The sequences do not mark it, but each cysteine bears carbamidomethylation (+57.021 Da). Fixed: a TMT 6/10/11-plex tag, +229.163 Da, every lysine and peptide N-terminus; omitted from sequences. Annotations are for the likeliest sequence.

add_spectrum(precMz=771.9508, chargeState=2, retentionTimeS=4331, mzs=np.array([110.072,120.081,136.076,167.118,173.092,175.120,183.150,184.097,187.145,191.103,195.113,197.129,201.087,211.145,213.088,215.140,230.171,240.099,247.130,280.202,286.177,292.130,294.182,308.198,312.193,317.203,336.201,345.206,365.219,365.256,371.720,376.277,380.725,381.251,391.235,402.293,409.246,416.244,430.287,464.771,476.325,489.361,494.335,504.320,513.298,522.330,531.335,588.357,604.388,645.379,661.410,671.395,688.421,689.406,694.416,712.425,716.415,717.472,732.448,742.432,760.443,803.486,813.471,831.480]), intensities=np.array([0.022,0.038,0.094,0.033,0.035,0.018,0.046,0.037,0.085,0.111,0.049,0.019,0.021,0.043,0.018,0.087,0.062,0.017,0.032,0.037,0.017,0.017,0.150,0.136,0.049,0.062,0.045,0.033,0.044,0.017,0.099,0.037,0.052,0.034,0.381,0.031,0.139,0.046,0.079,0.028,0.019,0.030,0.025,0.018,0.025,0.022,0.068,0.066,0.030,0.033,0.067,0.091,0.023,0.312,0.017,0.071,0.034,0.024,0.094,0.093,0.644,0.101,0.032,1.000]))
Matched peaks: 191.103 y2 +TA, 712.425 y7, 317.203 b1 +S, 430.287 b2 +I, 531.335 b3 +T, 588.357 b4 +G, 689.406 b5 +T, 760.443 b6 +A, 831.480 b7 +A, 173.092 y2-18, 286.177 y3-18, 694.416 y7-18, 671.395 b5-18, 742.432 b6-18, 813.471 b7-18, 402.293 a2, 661.410 a5, 732.448 a6, 803.486 a7, 167.118 internal PP-28, 183.150 internal PL-28, 187.145 internal IT-28, 195.113 internal PP, 197.129 internal IT-18, 211.145 internal PL, 215.140 internal IT, 294.182 internal PLT-18, 308.198 internal PPL, 312.193 internal PLT, 409.246 internal PPLT, 522.330 internal PPLTL, 230.171 whole tag
Peptide call: SITGTAAPPLTLTA, 0.99
Error: +0.2 ppm; Matched intensity: 73%; Backbone bonds with an ion: 8 of 13; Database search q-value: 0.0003; Protein: ATPase family AAA domain-containing protein 3A homolog (bor, Q9VEX6); Location: 588-601; Organism: Drosophila melanogaster; Termini: one end was not made by the enzyme; Order taken from the database: P8-L12, T13-A14

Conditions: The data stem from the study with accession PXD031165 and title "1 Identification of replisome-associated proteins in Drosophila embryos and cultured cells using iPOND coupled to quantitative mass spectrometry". Sampled organism(s): Drosophila melanogaster. Experimental condition: extract: iPOND streptavidin pull-down of EdU-labelled nascent chromatin; multiplexed conditions: EdU pulse and thymidine chase replicates. Peptides were produced with trypsin as the protease. Fragmentation was carried out by HCD.